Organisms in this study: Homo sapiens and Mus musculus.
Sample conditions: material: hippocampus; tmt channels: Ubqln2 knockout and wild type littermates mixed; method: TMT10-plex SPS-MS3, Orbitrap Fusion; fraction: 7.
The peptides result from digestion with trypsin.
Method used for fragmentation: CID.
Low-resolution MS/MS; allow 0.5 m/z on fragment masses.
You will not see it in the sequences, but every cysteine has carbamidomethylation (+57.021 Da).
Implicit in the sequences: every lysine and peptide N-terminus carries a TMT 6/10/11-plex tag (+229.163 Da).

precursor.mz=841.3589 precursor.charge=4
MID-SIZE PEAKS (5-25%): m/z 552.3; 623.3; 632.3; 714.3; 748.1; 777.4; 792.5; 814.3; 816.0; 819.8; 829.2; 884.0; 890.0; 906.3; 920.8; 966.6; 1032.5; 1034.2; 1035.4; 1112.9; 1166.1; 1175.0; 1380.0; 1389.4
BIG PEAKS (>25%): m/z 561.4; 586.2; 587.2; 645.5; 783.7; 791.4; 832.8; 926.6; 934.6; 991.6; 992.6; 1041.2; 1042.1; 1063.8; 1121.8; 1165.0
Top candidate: CACGLDQSCVDPALHCNCDADQPQWR (prob. 0.90)
Modified residues: only the fixed ones | Molecular formula: C132[13C]4H209N42[15N]O47S5 | Calculated monoisotopic mass: 3361.3994 Da | Matched intensity: 54% | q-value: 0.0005 | Species: Mus musculus
Interpreted peaks:
mz,ion
586.2,y4
714.3,y5
829.2,y6
934.6,y15++
623.3,y15+++
1041.2,y17++
1121.8,y18++
1165.0,y19++
819.8,y20+++
791.4,b5
906.3,b6
1034.2,b7
832.8,b13++
1389.4,b22++
1032.5,y17-H2O++
1380.0,b22-H2O++
748.1,y18+++ or b11++
991.6,y16++ or y25+++
587.2,y4 isotope
792.5,b5 isotope
1035.4,b7 isotope